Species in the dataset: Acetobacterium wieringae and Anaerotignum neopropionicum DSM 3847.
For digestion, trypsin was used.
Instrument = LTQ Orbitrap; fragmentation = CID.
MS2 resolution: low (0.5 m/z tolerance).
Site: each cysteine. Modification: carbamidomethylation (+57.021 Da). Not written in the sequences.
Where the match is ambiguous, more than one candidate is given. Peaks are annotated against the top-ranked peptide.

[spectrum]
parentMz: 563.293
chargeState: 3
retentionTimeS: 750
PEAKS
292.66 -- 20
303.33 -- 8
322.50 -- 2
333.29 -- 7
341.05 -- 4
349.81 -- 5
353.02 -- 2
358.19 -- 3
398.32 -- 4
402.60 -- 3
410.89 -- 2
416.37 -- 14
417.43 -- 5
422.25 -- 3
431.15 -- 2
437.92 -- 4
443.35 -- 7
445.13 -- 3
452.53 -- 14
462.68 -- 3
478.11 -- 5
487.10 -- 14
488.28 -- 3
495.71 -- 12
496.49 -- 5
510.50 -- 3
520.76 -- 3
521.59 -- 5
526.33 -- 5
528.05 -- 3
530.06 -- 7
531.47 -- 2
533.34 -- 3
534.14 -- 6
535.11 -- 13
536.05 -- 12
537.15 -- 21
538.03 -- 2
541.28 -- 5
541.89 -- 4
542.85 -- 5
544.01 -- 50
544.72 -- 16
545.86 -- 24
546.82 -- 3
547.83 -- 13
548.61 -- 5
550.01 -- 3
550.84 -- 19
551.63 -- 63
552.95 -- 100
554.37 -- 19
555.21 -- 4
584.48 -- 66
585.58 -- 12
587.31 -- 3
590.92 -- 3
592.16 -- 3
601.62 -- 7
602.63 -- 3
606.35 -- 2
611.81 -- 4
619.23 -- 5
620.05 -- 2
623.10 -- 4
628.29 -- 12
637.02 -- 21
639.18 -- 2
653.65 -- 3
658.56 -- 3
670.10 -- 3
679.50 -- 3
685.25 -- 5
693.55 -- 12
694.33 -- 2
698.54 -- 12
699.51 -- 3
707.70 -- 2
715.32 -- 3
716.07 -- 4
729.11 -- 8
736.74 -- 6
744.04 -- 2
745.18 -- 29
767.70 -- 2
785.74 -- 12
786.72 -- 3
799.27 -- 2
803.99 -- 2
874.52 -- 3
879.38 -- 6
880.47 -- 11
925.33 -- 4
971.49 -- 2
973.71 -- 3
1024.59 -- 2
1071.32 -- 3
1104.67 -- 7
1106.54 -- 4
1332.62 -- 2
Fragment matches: 303.33 (y3), 416.37 (y4), 584.48 (y6), 698.54 (y7), 551.63 (y12^2+), 745.18 (y15^2+), 658.56 (b6), 452.53 (b9^2+), 495.71 (b10^2+), 1104.67 (b11), 552.95 (b11^2+), 637.02 (b13^2+), 693.55 (b14^2+), 729.11 (b15^2+), 398.32 (y4-H2O), 544.01 (b11-H2O^2+), 417.43 (y4 isotope), 585.58 (y6 isotope), 699.51 (y7 isotope)
Possible sequences:
- AQLHHAGSTSNPALAGR 0.99
Monoisotopic mass: 1686.8550 Da
From protein: NADH oxidase (CLNEO_24000, A0A136WCI4)
Residues: 104-120
Species: Anaerotignum neopropionicum
Specificity: one end was not made by the enzyme